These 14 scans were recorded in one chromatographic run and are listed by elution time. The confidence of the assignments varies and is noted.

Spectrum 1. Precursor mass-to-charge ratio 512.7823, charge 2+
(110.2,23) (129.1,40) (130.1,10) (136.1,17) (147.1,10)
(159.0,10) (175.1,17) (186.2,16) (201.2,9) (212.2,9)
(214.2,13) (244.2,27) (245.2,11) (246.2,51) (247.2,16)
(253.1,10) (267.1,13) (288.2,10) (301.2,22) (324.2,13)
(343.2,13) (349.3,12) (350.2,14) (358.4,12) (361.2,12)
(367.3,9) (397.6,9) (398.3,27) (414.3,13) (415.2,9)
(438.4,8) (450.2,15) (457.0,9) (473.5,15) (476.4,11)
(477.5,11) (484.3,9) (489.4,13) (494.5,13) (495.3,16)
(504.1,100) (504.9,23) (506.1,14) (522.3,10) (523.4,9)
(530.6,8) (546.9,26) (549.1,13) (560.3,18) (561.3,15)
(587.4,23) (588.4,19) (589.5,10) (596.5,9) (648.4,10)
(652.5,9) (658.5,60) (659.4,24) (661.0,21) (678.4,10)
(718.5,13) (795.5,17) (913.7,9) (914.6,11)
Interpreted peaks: 129.1 (y1-18); 147.1 (y1); 212.2 (b2-18); 244.2 (y2); 301.2 (y3); 350.2 (b3-17); 367.3 (b3); 398.3 (y7^2); 414.3 (y4); 504.1 (precursor-18^2); 561.3 (y5); 658.5 (y6); 659.4 (y6 iso1); 795.5 (y7)
Possible identities: {"QTHPFLGPK": "98%"}
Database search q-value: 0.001

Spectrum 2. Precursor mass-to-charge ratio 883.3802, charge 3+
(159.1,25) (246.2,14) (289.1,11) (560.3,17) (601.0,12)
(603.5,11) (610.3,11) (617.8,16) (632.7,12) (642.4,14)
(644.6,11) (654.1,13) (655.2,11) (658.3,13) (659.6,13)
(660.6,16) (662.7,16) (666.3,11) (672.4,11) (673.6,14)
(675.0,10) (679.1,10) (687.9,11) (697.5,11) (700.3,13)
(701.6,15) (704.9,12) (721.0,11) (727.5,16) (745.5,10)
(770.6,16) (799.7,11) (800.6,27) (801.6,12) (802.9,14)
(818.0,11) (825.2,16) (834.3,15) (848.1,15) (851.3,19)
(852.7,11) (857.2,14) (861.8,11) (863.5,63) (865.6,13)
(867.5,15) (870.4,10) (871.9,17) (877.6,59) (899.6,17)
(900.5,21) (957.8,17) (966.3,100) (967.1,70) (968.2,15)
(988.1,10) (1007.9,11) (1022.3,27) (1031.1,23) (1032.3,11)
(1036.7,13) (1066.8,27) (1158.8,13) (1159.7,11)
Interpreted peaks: 159.1 (imm. W); 246.2 (y2); 601.0 (y10^2); 658.3 (y11^2 or b12-18^2); 700.3 (y6); 745.5 (y13^2); 802.9 (y14^2); 867.5 (y15^2); 877.6 (precursor-18^3); 900.5 (y8); 966.3 (y17^2); 1031.1 (y18^2); 1066.8 (y19^2)
Possible identities: {"WTDNAEPTEDSSDYHVTTSQ[Deamidated]HAR": "80%"}

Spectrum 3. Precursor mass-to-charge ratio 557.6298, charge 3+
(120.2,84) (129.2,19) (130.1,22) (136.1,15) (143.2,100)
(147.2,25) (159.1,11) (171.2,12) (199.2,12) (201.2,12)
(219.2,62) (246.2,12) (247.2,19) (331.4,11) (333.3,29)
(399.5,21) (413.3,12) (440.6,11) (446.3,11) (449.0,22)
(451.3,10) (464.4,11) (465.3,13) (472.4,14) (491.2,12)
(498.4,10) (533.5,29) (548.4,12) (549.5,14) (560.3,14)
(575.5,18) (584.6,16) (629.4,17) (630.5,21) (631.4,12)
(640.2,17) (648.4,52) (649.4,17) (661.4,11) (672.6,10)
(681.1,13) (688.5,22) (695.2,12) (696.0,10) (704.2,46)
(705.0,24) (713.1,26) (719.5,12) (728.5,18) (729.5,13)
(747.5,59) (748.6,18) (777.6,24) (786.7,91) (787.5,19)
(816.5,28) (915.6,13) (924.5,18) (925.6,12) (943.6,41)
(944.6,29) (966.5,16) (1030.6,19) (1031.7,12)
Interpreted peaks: 120.2 (imm. F); 129.2 (y1-18); 130.1 (y1-17); 147.2 (y1); 219.2 (a2); 246.2 (y2); 247.2 (b2); 333.3 (y3); 413.3 (b7^2); 446.3 (y4); 472.4 (y9^2); 533.5 (y5); 584.6 (y11^2); 648.4 (y6); 649.4 (y6 iso1); 713.1 (y13^2); 728.5 (b6); 747.5 (y7); 748.6 (y7 iso1); 786.7 (y14^2); 924.5 (b8); 925.6 (b8 iso1); 943.6 (y9); 944.6 (y9 iso1); 1030.6 (y10); 1031.7 (y10 iso1)
Possible identities: {"VFQT[Formyl]HSPVVDSISVK": "70%", "VFQTHS[Formyl]PVVDSISVK": "10%"}
The doubt is over which residue is modified.

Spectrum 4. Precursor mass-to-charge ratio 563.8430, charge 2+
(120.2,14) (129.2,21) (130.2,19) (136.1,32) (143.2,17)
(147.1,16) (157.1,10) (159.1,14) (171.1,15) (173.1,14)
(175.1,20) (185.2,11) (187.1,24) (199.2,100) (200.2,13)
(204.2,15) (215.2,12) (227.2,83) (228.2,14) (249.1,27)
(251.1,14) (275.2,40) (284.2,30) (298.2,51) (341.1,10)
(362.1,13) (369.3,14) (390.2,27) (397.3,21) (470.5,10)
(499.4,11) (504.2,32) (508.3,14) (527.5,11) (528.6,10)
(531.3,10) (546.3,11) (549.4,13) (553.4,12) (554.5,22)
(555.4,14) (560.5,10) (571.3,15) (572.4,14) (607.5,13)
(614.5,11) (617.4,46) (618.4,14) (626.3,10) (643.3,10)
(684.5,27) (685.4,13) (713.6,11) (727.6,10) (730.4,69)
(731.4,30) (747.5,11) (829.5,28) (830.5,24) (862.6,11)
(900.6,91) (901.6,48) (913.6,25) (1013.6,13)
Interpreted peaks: 129.2 (y1-18); 147.1 (y1); 187.1 (y2-17); 199.2 (a2); 204.2 (y2); 227.2 (b2); 275.2 (y3); 298.2 (b3); 369.3 (a4); 390.2 (y4); 397.3 (b4); 504.2 (y5); 617.4 (y6); 618.4 (y6 iso1); 730.4 (y7); 731.4 (y7 iso1); 829.5 (y8); 900.6 (y9); 901.6 (y9 iso1); 1013.6 (y10)
Possible identities: {"LLAVLLNN[Deamidated]AGK": "95%"}
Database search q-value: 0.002

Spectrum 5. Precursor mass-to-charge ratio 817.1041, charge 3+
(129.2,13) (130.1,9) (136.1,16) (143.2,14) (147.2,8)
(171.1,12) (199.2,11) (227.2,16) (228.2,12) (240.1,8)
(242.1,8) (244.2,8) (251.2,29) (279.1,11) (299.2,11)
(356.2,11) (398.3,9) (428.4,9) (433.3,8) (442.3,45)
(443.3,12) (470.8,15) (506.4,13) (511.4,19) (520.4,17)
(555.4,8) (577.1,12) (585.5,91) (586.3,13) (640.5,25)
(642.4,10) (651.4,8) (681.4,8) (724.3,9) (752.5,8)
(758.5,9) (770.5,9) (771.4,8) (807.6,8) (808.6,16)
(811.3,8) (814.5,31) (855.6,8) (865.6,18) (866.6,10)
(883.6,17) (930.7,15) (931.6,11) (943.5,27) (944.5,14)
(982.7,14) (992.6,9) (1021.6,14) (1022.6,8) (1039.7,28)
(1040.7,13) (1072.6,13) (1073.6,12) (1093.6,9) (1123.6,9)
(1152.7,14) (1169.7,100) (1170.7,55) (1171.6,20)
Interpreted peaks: 240.1 (b2-18); 442.3 (y4); 443.3 (y4 iso1); 520.4 (b10^2); 555.4 (y5); 577.1 (b11^2); 585.5 (y11^2); 642.4 (y6); 651.4 (b6-18); 752.5 (b7-18); 770.5 (b7); 811.3 (precursor-18^3); 814.5 (y8); 855.6 (a8); 865.6 (b8-18); 883.6 (b8); 943.5 (y9); 944.5 (y9 iso1); 982.7 (b9); 1021.6 (b10-18); 1039.7 (b10); 1040.7 (b10 iso1); 1072.6 (y10); 1152.7 (b11); 1169.7 (y11); 1170.7 (y11 iso1)
Possible identities: {"EQSKPVTIVGLQPEEGS[Formyl]SIPGIR": "80%", "EQSKPVTIVGLQPEEGSS[Formyl]IPGIR": "5%"}
The doubt is over which residue is modified.

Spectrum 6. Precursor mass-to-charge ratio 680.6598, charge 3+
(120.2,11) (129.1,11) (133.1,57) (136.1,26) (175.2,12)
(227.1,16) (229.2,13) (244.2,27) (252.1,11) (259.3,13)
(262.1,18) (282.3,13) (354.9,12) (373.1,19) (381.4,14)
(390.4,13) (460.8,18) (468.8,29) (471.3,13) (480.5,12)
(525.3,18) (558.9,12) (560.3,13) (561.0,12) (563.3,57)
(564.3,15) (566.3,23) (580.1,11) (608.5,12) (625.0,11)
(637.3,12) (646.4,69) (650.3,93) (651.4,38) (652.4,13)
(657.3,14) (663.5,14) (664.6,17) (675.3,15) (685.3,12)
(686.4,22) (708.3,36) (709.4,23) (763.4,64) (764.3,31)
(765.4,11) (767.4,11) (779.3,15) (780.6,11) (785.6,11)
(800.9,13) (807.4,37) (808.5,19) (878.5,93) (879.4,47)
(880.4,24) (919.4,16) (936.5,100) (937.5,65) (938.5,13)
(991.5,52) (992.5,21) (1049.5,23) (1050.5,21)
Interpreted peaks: 175.2 (y1); 252.1 (b2); 282.3 (y5^2); 354.9 (b7^2); 468.8 (b9^2); 525.3 (b10^2); 563.3 (y5); 564.3 (y5 iso1); 650.3 (y6); 708.3 (b7); 763.4 (y7); 764.3 (y7 iso1); 807.4 (b8); 808.5 (b8 iso1); 878.5 (y8); 879.4 (y8 iso1); 936.5 (b9); 937.5 (b9 iso1); 991.5 (y9); 992.5 (y9 iso1); 1049.5 (b10)
Possible identities: {"NHLN[+0.9840]GNGVEIIDISPMGCR": "50%", "NHLNGN[+0.9840]GVEIIDISPMGCR": "35%"}
The doubt is over which residue is modified.

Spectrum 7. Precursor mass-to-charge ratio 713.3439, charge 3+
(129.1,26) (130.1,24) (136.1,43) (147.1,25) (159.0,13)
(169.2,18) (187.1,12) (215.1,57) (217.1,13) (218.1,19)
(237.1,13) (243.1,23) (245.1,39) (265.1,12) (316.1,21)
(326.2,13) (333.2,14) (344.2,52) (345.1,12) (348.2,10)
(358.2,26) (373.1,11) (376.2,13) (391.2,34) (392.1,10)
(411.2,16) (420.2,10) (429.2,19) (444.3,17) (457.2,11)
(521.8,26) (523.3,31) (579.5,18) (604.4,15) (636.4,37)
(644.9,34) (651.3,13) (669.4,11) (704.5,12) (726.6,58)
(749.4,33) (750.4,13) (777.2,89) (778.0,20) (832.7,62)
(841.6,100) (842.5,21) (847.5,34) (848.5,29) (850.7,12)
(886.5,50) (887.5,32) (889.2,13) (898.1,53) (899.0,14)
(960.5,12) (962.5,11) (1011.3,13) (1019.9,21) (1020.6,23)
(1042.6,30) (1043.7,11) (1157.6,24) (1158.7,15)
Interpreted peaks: 129.1 (y1-18); 136.1 (imm. Y); 147.1 (y1); 187.1 (a2); 215.1 (b2); 218.1 (y2); 316.1 (a3); 326.2 (b3-18); 344.2 (b3); 420.2 (y4); 429.2 (a4); 457.2 (b4); 521.8 (y10^2); 523.3 (y5); 579.5 (y11^2); 636.4 (y6); 644.9 (y12^2); 669.4 (b6-18); 726.6 (y13^2); 749.4 (y7); 750.4 (y7 iso1); 777.2 (y14^2); 841.6 (y15^2); 886.5 (y8); 887.5 (y8 iso1); 898.1 (y16^2); 962.5 (y17^2); 1019.9 (y18^2); 1042.6 (y10); 1043.7 (y10 iso1); 1157.6 (y11); 1158.7 (y11 iso1)
Possible identities: {"VN[+0.9840]EIETYMDGVHLICTTAK": "90%"}

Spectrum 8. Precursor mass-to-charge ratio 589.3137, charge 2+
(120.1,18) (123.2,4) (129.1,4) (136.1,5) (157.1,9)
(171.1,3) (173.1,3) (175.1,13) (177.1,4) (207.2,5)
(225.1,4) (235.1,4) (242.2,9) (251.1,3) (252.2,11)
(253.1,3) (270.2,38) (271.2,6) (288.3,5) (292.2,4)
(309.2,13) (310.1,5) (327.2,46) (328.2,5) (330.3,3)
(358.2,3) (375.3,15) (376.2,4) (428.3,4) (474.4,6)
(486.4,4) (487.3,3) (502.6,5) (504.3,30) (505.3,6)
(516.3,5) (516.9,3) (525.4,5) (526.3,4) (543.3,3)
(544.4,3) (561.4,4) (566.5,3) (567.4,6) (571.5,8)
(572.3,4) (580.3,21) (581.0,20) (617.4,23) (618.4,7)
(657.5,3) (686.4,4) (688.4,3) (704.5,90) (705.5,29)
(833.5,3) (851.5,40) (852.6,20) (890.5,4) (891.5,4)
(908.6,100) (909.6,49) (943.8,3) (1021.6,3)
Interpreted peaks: 120.1 (imm. F); 129.1 (a1); 157.1 (b1); 175.1 (y1); 242.2 (a2); 252.2 (b2-18); 270.2 (b2); 288.3 (y2); 309.2 (b3-18); 327.2 (b3); 358.2 (y3-17); 375.3 (y3); 376.2 (y3 iso1); 474.4 (b4); 486.4 (y4-18); 504.3 (y4); 505.3 (y4 iso1); 543.3 (b5-18); 561.4 (b5); 580.3 (precursor-18^2); 617.4 (y5); 618.4 (y5 iso1); 657.5 (b6-17); 686.4 (y6-18); 704.5 (y6); 705.5 (y6 iso1); 833.5 (y7-18); 851.5 (y7); 852.6 (y7 iso1); 908.6 (y8); 909.6 (y8 iso1); 1021.6 (y9)
Possible identities: {"[Formyl]-QLGFSLESIR": "90%"}
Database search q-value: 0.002

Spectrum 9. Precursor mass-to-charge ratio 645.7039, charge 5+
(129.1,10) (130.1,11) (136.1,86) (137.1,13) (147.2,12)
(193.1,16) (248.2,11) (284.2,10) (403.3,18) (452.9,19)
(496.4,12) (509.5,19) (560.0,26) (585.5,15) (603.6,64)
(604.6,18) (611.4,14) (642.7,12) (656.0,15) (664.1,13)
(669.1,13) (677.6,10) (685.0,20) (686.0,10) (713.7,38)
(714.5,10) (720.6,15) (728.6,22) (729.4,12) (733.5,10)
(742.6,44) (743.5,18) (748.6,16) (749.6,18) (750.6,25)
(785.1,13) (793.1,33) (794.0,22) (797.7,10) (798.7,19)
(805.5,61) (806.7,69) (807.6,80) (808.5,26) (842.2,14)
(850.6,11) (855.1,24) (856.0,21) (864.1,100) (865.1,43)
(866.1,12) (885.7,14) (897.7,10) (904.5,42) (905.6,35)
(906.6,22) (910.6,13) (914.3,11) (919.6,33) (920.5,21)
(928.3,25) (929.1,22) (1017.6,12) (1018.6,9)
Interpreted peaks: nothing assigned
Possible identities: none found

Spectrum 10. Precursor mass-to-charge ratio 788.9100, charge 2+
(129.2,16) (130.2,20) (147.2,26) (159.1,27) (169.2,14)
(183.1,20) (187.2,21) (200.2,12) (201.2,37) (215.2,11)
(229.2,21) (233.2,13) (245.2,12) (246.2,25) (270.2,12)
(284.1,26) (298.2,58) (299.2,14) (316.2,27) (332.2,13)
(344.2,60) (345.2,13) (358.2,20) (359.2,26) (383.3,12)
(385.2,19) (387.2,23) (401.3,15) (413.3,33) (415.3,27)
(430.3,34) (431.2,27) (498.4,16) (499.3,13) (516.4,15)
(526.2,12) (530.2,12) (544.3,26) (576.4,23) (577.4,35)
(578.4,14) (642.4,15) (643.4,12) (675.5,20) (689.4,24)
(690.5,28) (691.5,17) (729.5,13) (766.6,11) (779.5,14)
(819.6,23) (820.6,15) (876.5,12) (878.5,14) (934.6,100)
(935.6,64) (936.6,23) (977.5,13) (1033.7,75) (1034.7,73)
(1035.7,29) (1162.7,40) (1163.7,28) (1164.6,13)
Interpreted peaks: 129.2 (y1-18); 130.2 (y1-17); 147.2 (y1); 201.2 (a2); 229.2 (b2); 246.2 (y2); 316.2 (a3); 344.2 (b3); 359.2 (y3); 387.2 (a4); 415.3 (b4); 430.3 (y4); 516.4 (a5); 526.2 (b5-18); 544.3 (b5); 577.4 (y5); 578.4 (y5 iso1); 643.4 (b6); 690.5 (y6); 819.6 (y7); 820.6 (y7 iso1); 934.6 (y8); 935.6 (y8 iso1); 1033.7 (y9); 1162.7 (y10); 1163.7 (y10 iso1)
Possible identities: {"[Formyl]-LSDAEVDELFALVK": "25%", "LS[Formyl]DAEVDELFALVK": "10%"}
The doubt is over which residue is modified.

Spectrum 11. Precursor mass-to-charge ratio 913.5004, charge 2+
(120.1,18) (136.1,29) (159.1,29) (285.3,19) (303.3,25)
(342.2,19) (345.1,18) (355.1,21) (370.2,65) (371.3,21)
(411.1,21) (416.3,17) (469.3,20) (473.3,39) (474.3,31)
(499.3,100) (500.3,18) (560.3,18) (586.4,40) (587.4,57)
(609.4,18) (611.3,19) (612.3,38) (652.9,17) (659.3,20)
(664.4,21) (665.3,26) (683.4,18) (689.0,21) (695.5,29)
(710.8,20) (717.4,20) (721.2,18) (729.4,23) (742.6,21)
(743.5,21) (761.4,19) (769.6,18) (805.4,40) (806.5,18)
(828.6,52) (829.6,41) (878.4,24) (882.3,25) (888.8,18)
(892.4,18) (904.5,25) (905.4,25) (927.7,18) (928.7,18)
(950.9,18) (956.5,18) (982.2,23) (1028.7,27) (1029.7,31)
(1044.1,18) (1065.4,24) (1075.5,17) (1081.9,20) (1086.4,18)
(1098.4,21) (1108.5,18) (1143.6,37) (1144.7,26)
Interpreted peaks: 342.2 (a3); 370.2 (b3); 371.3 (b3 iso1); 499.3 (b4 or y4); 612.3 (b5 or y5); 664.4 (y12^2); 665.3 (b6-18); 683.4 (b6); 828.6 (y7); 904.5 (precursor-18^2); 927.7 (y8); 1028.7 (y9); 1143.6 (y10); 1144.7 (y10 iso1)
Possible identities: {"[Formyl]-DILELADTVSELRPVK": "70%"}

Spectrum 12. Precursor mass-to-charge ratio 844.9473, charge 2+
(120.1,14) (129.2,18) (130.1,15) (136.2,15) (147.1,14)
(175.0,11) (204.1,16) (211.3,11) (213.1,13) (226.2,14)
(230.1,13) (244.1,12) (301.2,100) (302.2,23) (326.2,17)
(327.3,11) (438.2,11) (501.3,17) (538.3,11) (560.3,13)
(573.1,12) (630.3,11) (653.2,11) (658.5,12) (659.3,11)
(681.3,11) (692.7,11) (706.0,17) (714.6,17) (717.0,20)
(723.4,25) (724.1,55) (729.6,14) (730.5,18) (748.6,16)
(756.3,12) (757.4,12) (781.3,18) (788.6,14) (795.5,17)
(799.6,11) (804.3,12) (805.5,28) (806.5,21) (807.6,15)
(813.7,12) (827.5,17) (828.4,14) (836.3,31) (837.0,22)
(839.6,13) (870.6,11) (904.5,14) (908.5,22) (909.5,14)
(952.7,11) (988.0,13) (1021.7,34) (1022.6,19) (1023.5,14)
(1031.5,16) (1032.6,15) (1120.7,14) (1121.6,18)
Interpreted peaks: 129.2 (y1-18); 147.1 (y1); 204.1 (y2); 226.2 (b2-18); 244.1 (b2); 301.2 (y3); 438.2 (b4-18); 658.5 (y6); 723.4 (y13^2); 795.5 (y7); 836.3 (precursor-18^2); 908.5 (y8); 909.5 (y8 iso1); 1021.7 (y9); 1022.6 (y9 iso1); 1031.5 (b9); 1120.7 (y10)
Possible identities: {"ENPDLVLLDIMLPGK plus a sodium ion in place of a proton (+21.982 Da), site not determined": "90%"}

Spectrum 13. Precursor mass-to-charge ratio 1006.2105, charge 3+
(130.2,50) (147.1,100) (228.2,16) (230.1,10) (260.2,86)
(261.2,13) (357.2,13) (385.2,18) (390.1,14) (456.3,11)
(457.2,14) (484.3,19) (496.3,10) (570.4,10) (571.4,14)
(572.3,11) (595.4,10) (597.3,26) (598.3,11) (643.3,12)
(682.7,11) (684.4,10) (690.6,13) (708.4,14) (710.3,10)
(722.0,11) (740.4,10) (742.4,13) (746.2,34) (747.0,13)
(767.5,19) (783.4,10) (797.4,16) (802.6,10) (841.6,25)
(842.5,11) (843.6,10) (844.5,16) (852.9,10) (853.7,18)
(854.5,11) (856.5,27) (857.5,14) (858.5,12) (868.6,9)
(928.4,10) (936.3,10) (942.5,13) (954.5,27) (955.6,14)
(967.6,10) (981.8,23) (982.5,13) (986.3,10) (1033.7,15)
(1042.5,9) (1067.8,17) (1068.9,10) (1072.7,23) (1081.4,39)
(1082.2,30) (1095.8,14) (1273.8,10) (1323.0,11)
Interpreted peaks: 130.2 (y1-17); 147.1 (y1); 228.2 (b2); 260.2 (y2); 357.2 (b3); 456.3 (b4); 571.4 (b5); 684.4 (b6); 742.4 (y7-17); 746.2 (b13^2); 783.4 (b7); 802.6 (b14^2); 856.5 (y8); 857.5 (y8 iso1); 868.6 (a8); 1033.7 (b9); 1081.4 (b19^2); 1323.0 (b24^2)
Possible identities: {"LNEVDLVLHSLEQITVTKQPN[Deamidated]GDVIIQ": "95%"}

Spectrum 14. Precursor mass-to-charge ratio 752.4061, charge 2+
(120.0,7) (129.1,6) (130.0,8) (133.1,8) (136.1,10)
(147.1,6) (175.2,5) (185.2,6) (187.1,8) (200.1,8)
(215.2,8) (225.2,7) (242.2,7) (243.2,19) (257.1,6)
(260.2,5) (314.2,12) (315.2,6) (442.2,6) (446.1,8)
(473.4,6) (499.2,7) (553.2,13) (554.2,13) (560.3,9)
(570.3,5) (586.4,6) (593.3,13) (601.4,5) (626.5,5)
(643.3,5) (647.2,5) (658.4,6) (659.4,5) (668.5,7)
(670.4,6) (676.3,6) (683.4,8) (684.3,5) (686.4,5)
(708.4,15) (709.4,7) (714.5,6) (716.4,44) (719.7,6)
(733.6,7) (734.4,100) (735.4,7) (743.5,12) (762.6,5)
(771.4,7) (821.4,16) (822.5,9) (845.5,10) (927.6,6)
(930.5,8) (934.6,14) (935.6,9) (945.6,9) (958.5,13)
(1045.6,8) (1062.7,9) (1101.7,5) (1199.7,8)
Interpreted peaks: 120.0 (imm. F); 129.1 (y1-18); 130.0 (b1); 147.1 (y1); 215.2 (a2); 225.2 (b2-18); 242.2 (y2-18); 243.2 (b2); 260.2 (y2); 314.2 (b3); 442.2 (b4); 553.2 (b5-17); 570.3 (b5); 593.3 (y5); 683.4 (b6); 708.4 (y6); 709.4 (y6 iso1); 743.5 (precursor-18^2); 821.4 (y7); 822.5 (y7 iso1); 934.6 (y8); 935.6 (y8 iso1); 1045.6 (y9-17); 1062.7 (y9)
Possible identities: {"[Formyl]-TLAQQLIDFGEIK": "75%", "T[Formyl]LAQQLIDFGEIK": "10%"}
The doubt is over which residue is modified.

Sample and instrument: Protein digestion was performed with trypsin. Note that the data were acquired on Orbitrap Fusion with HCD fragmentation. Expect fragment mass errors of up to 0.5 m/z.